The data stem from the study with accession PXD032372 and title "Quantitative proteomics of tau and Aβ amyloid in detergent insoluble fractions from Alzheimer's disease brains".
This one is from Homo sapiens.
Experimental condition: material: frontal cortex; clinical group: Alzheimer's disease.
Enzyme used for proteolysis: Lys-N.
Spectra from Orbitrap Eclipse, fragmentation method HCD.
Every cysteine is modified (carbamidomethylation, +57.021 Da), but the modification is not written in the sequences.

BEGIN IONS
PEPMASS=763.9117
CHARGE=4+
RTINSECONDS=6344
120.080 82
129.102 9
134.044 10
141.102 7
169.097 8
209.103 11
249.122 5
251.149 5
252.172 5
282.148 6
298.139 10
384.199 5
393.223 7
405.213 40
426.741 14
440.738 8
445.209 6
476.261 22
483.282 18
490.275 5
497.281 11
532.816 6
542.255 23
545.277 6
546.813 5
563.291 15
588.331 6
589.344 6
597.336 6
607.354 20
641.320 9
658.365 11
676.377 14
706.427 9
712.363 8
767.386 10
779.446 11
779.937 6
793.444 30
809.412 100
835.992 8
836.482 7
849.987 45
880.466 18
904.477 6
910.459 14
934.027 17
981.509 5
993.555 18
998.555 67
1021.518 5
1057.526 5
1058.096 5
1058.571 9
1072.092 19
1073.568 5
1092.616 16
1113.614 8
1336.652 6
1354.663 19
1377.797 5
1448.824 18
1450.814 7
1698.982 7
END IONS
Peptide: [+27.9949]-KLLSHCLLVTLAAHLPAEFTPAVHASLD
Estimated probability: 0.65
Neutral mass: 3051.618 Da
Fragment annotation: [(120.08, "F immonium"), (129.10, "a(1)"), (134.04, "y(1)"), (141.10, "internal PA-28"), (169.10, "internal PA"), (209.10, "internal AH"), (249.12, "internal FT"), (251.15, "internal HL"), (252.17, "b(2)-18"), (298.14, "internal PAE"), (384.20, "b(6)^2"), (393.22, "internal LAAH"), (405.21, "y(8)^2"), (440.74, "b(7)^2"), (445.21, "internal PAEF"), (476.26, "internal PAVHA"), (497.28, "b(8)^2"), (542.26, "y(5)"), (546.81, "b(9)^2"), (563.29, "internal PAVHAS"), (588.33, "b(10)-18^2"), (589.34, "b(5)-18"), (597.34, "b(10)^2"), (607.35, "b(5)"), (641.32, "y(6)"), (712.36, "y(7)"), (767.39, "b(6)"), (793.44, "b(14)^2"), (809.41, "y(8)"), (849.99, "b(15)^2"), (880.47, "b(7)"), (910.46, "y(9)"), (934.03, "b(17)^2"), (993.56, "b(8)"), (998.56, "b(18)^2"), (1057.53, "y(10)"), (1072.09, "b(19)^2"), (1092.62, "b(9)"), (1113.61, "b(20)-18^2"), (1336.65, "y(13)-18"), (1354.66, "y(13)"), (1377.80, "b(12)"), (1448.82, "b(13)"), (1698.98, "b(15)")]